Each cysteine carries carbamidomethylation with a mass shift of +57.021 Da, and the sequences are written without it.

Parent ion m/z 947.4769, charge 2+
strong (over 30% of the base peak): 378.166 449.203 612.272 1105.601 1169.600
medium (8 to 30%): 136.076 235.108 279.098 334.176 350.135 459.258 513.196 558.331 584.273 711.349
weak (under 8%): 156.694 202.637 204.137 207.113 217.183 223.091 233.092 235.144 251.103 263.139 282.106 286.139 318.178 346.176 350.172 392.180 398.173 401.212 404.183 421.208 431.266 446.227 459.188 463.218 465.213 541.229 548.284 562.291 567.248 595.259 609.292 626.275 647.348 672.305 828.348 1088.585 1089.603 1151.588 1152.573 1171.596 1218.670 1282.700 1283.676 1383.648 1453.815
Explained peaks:
m/z 136.076: immonium Y
m/z 204.137: y2
m/z 207.113: internal YA-CO
m/z 235.108: internal YA
m/z 235.144: internal VY-CO
m/z 251.103: a2
m/z 263.139: internal VY
m/z 279.098: b2
m/z 318.178: y3
m/z 334.176: internal VYA
m/z 346.176: internal PTF
m/z 350.172: a3
m/z 378.166: b3
m/z 401.212: y4-CH4SO
m/z 449.203: internal DVYA
m/z 459.258: internal IPTF
m/z 465.213: y4
m/z 541.229: b4
m/z 548.284: y5-CH4SO
m/z 558.331: internal PTFIV
m/z 584.273: a5
m/z 595.259: y5-NH3
m/z 612.272: b5
m/z 647.348: y6-CH4SO
m/z 711.349: y6
m/z 1105.601: y10-CH4SO
m/z 1151.588: y10-H2O
m/z 1152.573: y10-NH3
m/z 1169.600: y10
m/z 1282.700: y11
Shortlist:
1. YDVYAIPTFIVFM[+15.9949]NGK, 0.99
Elemental formula: C91H132N18O24S; Precursor mass error: +0.5 ppm; Share of listed intensity explained: 83%; Bond coverage: 9 of 15; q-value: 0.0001; Protein: Putative thioredoxin (trxA1, A0A060HL08); Protein positions: 76-91; Observed mass: 1892.939 Da; Order not fixed by the main ion series: Y1-D2, P7-I10, V11-F12, G15-K16

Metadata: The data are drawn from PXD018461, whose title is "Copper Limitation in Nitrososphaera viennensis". The sample was prepared from Nitrososphaera viennensis EN76. Recorded for this sample: strain: EN76; material: cells; treatment: copper limitation (TETA chelator); time: 13 days; extract: TRIzol protein extract. Proteolytic enzyme: trypsin. Measurements were performed with Q Exactive Plus as the instrument. Fragments with a clear isotope pattern were recalculated as singly charged ions.